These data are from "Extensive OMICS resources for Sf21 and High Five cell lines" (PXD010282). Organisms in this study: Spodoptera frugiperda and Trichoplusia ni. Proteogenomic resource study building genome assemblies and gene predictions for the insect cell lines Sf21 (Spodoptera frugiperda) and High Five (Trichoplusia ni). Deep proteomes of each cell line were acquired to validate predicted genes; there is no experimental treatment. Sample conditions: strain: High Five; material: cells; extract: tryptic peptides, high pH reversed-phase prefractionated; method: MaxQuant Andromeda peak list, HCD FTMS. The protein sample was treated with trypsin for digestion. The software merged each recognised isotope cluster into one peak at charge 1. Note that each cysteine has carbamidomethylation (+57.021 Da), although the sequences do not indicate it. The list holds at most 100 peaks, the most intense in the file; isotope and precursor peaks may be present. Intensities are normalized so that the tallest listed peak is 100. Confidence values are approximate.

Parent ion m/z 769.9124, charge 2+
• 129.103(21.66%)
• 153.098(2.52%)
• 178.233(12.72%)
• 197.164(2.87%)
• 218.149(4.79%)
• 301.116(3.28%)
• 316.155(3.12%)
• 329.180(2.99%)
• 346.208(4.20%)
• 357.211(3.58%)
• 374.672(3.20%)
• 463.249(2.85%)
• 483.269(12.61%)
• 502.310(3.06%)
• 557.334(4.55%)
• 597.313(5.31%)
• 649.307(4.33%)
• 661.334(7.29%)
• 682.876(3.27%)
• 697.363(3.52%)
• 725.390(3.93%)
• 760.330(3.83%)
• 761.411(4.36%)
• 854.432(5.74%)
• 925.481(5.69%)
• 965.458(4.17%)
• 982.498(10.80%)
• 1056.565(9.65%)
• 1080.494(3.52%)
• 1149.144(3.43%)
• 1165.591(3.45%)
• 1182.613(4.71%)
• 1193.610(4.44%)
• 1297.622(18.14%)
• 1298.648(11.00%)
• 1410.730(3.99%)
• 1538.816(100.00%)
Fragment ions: y2 +AK 218.149 | y3 +Q 346.208 | y4 +H 483.269 | y6 +EL 725.390 | y7 +E 854.432 | y8 +Q 982.498 | y10 +SL 1182.613 | y11 +D 1297.622 | y12 +I 1410.730 | b3 +KID 357.211 | b5 +SL 557.334 | b9 1056.565 | b10 +H 1193.610 | b10^2 597.313 | b11^2 +Q 661.334 | y1-H2O 129.103 | y3-NH3 329.180 | y8-NH3 965.458 | y10-NH3 1165.591 | y12-NH3^2 697.363 | b8-H2O 925.481 | p-NH3^2 761.411 | p 1538.816
Leading candidate: KIDSLQEELHQAK
Probability correct: 99%
Modified residues: none | Monoisotopic mass: 1537.8100 Da | Matched intensity: 80% | Protein match: Ribosome-binding protein 1-like isoform X1 (LOC113504836, A0A7E5WSG9) | Protein positions: 889-901 | Observed mass: 1537.810 Da